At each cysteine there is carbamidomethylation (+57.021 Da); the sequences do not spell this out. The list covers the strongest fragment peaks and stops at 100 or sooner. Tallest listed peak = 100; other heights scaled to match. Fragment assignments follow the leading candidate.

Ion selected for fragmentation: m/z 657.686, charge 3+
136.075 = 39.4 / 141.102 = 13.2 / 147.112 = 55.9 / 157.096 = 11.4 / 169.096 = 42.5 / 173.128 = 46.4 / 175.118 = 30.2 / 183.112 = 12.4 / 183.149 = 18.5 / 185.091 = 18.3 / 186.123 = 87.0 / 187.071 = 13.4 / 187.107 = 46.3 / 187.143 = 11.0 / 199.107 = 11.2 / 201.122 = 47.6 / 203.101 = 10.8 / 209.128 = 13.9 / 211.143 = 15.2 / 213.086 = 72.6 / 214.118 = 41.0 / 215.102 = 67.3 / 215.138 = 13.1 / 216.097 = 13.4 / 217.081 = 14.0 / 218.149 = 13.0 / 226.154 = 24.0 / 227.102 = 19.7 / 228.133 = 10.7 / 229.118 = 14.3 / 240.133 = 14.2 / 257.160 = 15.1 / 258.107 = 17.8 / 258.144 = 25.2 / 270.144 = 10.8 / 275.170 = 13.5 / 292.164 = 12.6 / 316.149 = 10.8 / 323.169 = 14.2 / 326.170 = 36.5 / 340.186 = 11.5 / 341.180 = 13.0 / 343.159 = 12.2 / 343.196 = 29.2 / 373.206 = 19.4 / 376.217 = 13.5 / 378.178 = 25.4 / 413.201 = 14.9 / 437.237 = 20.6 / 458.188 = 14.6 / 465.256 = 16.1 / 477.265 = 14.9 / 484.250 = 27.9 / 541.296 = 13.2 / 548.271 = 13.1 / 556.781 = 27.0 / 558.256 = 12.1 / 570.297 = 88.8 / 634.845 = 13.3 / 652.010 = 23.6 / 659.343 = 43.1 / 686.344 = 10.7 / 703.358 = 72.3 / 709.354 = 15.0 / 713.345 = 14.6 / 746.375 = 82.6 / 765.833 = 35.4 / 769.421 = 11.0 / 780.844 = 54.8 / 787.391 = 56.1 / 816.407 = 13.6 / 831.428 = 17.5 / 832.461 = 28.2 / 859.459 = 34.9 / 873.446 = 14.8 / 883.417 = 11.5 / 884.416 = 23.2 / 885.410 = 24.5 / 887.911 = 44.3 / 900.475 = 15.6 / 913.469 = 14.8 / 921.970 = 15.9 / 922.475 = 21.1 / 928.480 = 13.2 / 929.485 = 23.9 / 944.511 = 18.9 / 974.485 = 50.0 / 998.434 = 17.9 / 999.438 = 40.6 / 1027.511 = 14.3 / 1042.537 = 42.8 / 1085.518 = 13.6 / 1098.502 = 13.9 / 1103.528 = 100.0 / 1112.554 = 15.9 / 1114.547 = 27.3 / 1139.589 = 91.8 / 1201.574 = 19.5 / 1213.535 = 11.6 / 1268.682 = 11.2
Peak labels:
147.112  y1
275.170  y2
376.217  y3
477.265  y4
703.358  y6
1042.537  y9
1139.589  y10
570.297  y10 2+
873.446  y15 2+
921.970  y16 2+
226.154  b2
341.180  b3
541.296  b5
465.256  b8 2+
1268.682  b11
634.845  b11 2+
257.160  y2-H2O
258.144  y2-NH3
209.128  b2-NH3
323.169  b3-H2O
437.237  b4-NH3
686.344  b6-H2O
652.010  precursor-NH3 3+
316.149  int. DLS
326.170  int. PDL
340.186  int. PLE
413.201  int. PDLS
136.075  imm Y
922.475  y16 2+ 13C
Rank 1: KPDLSYKPPLEPETTQK
How sure: very high, 99%
Modified residues: none
Monoisotopic mass: 1970.0361 Da
Matched intensity: 29%
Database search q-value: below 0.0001
Source protein: Family with sequence similarity 83 member Hb (fam83hb, A0A671UF93)
Species: Sparus aurata
Measured neutral mass: 1970.036 Da
Residues whose order the peaks leave open: L4-S5, Y6-K7, P9-E11, P12-E13

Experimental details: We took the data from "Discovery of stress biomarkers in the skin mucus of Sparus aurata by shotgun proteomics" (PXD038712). Derived from Sparus aurata. Sample details: material: skin mucus; treatment: hypoxia. enzyme=trypsin. Instrument = Q Exactive.